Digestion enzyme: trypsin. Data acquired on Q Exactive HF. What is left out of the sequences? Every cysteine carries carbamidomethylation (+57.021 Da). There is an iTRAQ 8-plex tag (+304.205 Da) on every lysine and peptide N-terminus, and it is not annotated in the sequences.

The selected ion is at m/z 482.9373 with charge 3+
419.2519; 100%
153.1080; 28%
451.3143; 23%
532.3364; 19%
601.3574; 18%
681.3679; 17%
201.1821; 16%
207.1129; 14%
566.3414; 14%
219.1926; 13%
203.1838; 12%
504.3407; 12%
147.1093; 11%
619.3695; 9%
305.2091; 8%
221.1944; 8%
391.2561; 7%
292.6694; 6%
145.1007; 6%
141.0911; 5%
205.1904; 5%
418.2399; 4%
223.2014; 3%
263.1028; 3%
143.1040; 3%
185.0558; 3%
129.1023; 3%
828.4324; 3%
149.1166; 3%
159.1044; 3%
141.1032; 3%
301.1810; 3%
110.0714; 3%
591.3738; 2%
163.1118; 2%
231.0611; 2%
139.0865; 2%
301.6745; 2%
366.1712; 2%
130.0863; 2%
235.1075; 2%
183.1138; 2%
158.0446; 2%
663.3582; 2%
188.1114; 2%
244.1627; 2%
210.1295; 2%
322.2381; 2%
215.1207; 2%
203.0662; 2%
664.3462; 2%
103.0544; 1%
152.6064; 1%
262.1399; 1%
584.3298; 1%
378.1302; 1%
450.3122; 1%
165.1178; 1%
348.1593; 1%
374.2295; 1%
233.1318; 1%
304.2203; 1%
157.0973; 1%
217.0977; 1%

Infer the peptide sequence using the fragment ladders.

Precursor (3+) at m/z 482.9373: neutral mass 1445.790 Da.

The y-ion series, read from the C-terminus, with a start of 19.018 (water plus a proton):
y1 451.3143: +432.2965 = K(+304.21)
y2 566.3414: +115.0271 = D
y3 681.3679: +115.0265 = perhaps D
y4 828.4324: +147.0645 = F
The whole peptide (MH+) lies 618.36 above the last y ion, matching a gap, left open

b series from the N-terminal end, starting value H+ (1.007):
b1 419.2519: +418.2446 = N with the terminal +304.21
b2 532.3364: +113.0845 = L/I
b3 619.3695: +87.0331 = S

Sequence with mass gaps: NLSF{115.0265}DK. Read L as L or I.

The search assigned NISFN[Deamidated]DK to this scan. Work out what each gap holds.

115.0265 Da is N[Deamidated], whose residues add up to 115.027.
Total: 1445.798 Da calculated, 1445.790 Da from the precursor.

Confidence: 0.99
Interpreted peaks: 419.2519 = b1 | 451.3143 = y1 | 532.3364 = b2 | 601.3574 = b3-H2O | 681.3679 = y3 | 207.1129 = internal SF-CO | 566.3414 = y2 | 504.3407 = a2 | 619.3695 = b3 | 305.2091 = cleaved tag | 391.2561 = a1 | 263.1028 = internal FN[Deamidated] | 828.4324 = y4 | 591.3738 = a3 | 231.0611 = internal N[Deamidated]D | 235.1075 = internal SF | 663.3582 = y3-H2O | 203.0662 = internal N[Deamidated]D-CO | 664.3462 = y3-NH3 | 378.1302 = internal FN[Deamidated]D | 217.0977 = internal SF-H2O